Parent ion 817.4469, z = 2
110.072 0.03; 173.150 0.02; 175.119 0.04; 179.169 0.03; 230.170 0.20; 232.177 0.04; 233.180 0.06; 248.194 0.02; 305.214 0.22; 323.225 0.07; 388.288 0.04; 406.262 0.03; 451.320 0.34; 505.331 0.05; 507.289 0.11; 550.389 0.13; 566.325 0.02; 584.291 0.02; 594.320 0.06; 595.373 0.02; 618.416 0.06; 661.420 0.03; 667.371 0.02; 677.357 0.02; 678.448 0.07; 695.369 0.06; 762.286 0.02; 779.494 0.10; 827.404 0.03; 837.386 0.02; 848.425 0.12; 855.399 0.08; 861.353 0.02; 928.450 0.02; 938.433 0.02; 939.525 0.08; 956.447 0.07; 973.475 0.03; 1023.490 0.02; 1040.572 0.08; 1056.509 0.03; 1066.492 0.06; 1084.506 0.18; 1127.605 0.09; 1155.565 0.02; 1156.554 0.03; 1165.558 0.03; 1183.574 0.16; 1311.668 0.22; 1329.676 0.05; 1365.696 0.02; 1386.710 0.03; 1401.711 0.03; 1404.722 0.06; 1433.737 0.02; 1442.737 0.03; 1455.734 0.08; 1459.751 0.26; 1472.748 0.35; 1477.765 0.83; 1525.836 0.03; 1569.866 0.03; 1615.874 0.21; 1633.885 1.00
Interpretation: (+304.21)-W(+15.99)STC(+57.02)TQVK(+304.21) (90%)
PTMs: a TMTpro tag on the N-terminus, oxidation on W1, carbamidomethylation on C4 and a TMTpro tag on K8
Chemical formula: C59[13C]14H118N14[15N]4O21S
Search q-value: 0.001
Stretches of unproven order: none
Fragment ions: 451.320 [y1+]; 550.389 [y2+]; 678.448 [y3+]; 779.494 [y4+]; 939.525 [y5+]; 1040.572 [y6+]; 1127.605 [y7+]; 507.289 [b1+]; 594.320 [b2+]; 695.369 [b3+]; 855.399 [b4+]; 956.447 [b5+]; 1084.506 [b6+]; 1183.574 [b7+]; 661.420 [y3-NH3+]; 677.357 [b3-H2O+]; 837.386 [b4-H2O+]; 938.433 [b5-H2O+]; 1066.492 [b6-H2O+]; 1165.558 [b7-H2O+]; 566.325 [a2+]; 667.371 [a3+]; 827.404 [a4+]; 928.450 [a5+]; 1056.509 [a6+]; 1633.885 [precursor+]; 305.214 [intact tag]

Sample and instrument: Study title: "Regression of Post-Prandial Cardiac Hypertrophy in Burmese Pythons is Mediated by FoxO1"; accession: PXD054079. organism=Python bivittatus. Sample details: material: heart ventricle tissue; mixed: pooled feeding timepoints (TMT multiplex). The protease used was trypsin. Instrument = Q Exactive HF-X. Processing: isotope clusters collapsed and converted to charge 1; other peaks left as measured.